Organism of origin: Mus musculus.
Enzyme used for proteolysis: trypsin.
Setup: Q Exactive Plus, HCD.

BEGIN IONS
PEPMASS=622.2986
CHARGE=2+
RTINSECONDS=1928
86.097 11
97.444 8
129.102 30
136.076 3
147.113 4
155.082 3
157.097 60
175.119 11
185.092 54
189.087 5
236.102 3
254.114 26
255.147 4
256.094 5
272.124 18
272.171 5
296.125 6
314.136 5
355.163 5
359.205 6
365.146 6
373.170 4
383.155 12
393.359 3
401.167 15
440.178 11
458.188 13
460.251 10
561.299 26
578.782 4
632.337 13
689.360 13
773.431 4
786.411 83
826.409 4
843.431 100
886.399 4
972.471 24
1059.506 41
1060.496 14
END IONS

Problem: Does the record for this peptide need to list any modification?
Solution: No modification to report.

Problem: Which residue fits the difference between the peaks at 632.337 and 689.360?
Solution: The residue matching the gap of 57.023 is glycine (G), residue mass 57.021.

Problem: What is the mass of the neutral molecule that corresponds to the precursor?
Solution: Multiplying (m/z − 1.00728) by 2 gives a neutral mass of 1242.583 Da.

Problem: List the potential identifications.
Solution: SPSEGPGATTSPR
Match confidence: 99%

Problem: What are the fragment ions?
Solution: 155.082 is GP internal; 157.097 is a2; 175.119 is y1; 185.092 is b2; 189.087 is TS internal; 254.114 is b3-H2O; 255.147 is y2-NH3; 272.124 is b3; 272.171 is y2; 296.125 is PSE-H2O internal; 314.136 is PSE internal; 359.205 is y3; 373.170 is a4; 383.155 is b4-H2O; 401.167 is b4; 440.178 is b5-H2O; 458.188 is b5; 460.251 is y4; 561.299 is y5; 578.782 is y12++; 632.337 is y6; 689.360 is y7; 786.411 is y8; 826.409 is y9-NH3; 843.431 is y9; 972.471 is y10; 1059.506 is y11

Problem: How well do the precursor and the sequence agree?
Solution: A theoretical m/z of 622.2993 puts the error at -1.1 ppm.

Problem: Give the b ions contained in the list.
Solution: b2, b3, b4 and b5.

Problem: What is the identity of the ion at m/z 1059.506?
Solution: Ion y11 is the peak at m/z 1059.506: the last 11 residues (SEGPGATTSPR), charge 1+.